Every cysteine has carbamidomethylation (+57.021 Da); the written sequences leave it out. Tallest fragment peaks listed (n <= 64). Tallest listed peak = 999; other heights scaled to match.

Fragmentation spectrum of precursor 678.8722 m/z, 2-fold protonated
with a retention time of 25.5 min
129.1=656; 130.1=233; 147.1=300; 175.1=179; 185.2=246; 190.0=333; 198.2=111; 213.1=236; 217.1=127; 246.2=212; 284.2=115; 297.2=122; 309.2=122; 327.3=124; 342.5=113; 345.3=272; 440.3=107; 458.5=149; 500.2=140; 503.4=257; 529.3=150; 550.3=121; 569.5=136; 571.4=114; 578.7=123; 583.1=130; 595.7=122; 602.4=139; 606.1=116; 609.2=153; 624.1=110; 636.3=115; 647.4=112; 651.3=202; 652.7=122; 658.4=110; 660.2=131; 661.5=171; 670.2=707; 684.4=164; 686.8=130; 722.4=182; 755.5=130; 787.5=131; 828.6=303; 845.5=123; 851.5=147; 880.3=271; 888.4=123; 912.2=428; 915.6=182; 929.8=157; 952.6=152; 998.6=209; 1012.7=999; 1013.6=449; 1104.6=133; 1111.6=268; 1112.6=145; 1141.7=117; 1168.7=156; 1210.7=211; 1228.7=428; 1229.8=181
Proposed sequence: KSEPSPEVSGLVK
Probability correct: 0.99
Mods: none; Calculated monoisotopic mass: 1355.7296 Da; Precursor error: +0.1 ppm; Matched intensity: 52%; Organism: Toxoplasma gondii
Interpreted peaks: 129.1 y1-H2O | 147.1 y1 | 198.2 b2-H2O | 246.2 y2 | 327.3 b3-H2O | 345.3 b3 | 458.5 y9^2 | 503.4 y5 | 529.3 b5 | 571.4 y11^2 | 602.4 y6 | 670.2 prec-H2O^2 | 755.5 b7 | 828.6 y8 | 915.6 y9 | 998.6 b10 | 1012.7 y10 | 1013.6 y10 iso1 | 1111.6 b11 | 1112.6 b11 iso1 | 1141.7 y11 | 1210.7 b12 | 1228.7 y12 | 1229.8 y12 iso1

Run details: The material is from Toxoplasma gondii. The protease used was trypsin. Instrument | Orbitrap Eclipse. MS2 resolution: low (0.5 m/z tolerance).